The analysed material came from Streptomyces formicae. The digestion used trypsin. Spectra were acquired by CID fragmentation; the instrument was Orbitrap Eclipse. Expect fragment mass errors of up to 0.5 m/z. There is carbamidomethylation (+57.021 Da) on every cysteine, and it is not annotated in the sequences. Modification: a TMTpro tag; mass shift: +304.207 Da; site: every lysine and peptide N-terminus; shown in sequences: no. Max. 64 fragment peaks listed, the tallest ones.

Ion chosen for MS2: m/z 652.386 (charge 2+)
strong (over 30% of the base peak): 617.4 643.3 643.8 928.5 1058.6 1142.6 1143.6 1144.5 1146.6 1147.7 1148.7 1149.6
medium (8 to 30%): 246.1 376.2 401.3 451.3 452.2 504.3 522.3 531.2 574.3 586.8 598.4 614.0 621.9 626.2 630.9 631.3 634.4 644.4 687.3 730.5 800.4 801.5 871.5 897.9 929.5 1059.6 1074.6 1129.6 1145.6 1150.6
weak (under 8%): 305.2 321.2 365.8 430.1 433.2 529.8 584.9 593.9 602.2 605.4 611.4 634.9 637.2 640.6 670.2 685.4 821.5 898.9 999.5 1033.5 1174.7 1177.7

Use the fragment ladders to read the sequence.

Given a precursor m/z of 652.386 and a charge of 2+, the neutral mass equals 1302.757 Da.

Stepping through the y ions from the C-terminus, beginning from water plus a proton (19.018):
y2 246.1: +227.1 = a mass that would fit A + R, or L/I + N, or Q + V
y ion 574.3: +328.2 = an open gap
y ion 687.3: +113.0 = L/I
y ion 800.4: +113.1 = L/I
y ion 871.5: +71.1 = A
y ion 928.5: +57.0 = G
Intact peptide (MH+) less the final y ion: 375.3 = A with the terminal +304.21

From the N-terminus, the b series, with one proton (1.007) as its origin:
b1 376.2: +375.2 = A with the terminal +304.21
b2 433.2: +57.0 = G
b3 504.3: +71.1 = A
b4 617.4: +113.1 = L/I
b5 730.5: +113.1 = L/I
b6 801.5: +71.0 = A
b8 1058.6: +257.1 = a mass that would fit A + W, or C(+57.02) + P, or E + Q, or R + T
b9 1129.6: +71.0 = A
From the final b ion to the whole peptide (MH+ minus water): 156.2 = R

Result: AGALLA[257.1]AR, incomplete where a mass is shown. L stands for leucine or isoleucine, which have the same mass.

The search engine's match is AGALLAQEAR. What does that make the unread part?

QE weighs 257.101, for the gap of 257.1.
Total: 1302.758 Da calculated, 1302.757 Da from the precursor.

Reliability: secure, 99%
Ion assignments: 246.1 (y2), 376.2 (b1), 433.2 (b2), 504.3 (b3), 574.3 (y5), 617.4 (b4), 643.3 (p-H2O++), 687.3 (y6), 730.5 (b5), 800.4 (y7), 801.5 (b6), 871.5 (y8), 928.5 (y9), 1058.6 (b8), 1059.6 (b8 iso1), 1129.6 (b9)